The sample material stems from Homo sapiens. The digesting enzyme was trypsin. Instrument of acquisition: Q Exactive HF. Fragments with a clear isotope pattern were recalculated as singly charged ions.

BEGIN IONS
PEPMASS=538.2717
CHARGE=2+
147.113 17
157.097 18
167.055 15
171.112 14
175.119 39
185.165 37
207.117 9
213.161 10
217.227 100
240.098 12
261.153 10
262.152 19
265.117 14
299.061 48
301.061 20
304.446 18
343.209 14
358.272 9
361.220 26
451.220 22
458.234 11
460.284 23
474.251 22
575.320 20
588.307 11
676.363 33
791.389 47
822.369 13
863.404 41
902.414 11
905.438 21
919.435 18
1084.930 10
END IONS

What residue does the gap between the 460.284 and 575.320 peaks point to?
Gap 115.036: aspartate (D), residue mass 115.027.

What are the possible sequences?
GVQDTDVVSR
Chance of being right: 99%
Next best: -

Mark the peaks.
175.119: y1
262.152: y2
361.220: y3
460.284: y4
575.320: y5
676.363: y6
791.389: y7
157.097: b2
343.209: y3-18
902.414: y8-17
451.220: y8-18(2+)

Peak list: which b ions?
b2.

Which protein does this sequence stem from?
Hexokinase HKDC1 (HKDC1, Q2TB90), residues 179 to 188.

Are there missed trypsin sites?
Zero.